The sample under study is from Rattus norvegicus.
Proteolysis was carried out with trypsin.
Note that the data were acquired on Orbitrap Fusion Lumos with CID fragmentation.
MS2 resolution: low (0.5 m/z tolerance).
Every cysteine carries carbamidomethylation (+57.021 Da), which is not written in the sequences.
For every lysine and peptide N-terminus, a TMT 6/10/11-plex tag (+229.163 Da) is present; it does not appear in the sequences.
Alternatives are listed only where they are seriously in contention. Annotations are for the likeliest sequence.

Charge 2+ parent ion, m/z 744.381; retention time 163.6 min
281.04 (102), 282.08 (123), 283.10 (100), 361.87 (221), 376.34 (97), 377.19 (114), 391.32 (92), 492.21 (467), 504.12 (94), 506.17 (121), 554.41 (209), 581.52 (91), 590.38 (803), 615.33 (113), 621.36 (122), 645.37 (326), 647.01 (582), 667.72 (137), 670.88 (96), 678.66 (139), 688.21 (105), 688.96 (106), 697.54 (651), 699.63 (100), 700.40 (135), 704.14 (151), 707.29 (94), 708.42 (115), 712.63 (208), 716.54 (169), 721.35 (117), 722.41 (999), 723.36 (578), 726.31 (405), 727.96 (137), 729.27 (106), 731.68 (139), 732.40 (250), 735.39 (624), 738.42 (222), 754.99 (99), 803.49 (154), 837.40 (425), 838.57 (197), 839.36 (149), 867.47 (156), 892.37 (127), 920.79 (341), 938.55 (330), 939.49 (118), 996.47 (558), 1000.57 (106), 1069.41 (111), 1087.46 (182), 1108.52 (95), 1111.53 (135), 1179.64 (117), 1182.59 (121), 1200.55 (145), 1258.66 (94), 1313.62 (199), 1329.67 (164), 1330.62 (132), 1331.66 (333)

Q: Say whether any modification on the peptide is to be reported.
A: None to report.

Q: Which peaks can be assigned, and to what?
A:
- y6, 738.42
- y7, 867.47
- y8, 996.47
- y9, 1111.53
- b1, 377.19
- b2, 492.21
- b3, 621.36
- b5, 837.40
- b6, 1000.57
- b7, 1087.46
- b8, 1200.55
- b9, 1313.62
- y6-17, 721.35
- b4-18, 732.40
- b7-18, 1069.41
- b8-18, 1182.59
- parent-18^2, 735.39
- b5 13C, 838.57

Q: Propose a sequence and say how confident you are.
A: FDEESYSLLR (0.99)

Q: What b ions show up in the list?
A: b1, b2, b3, b5, b6, b7, b8 and b9.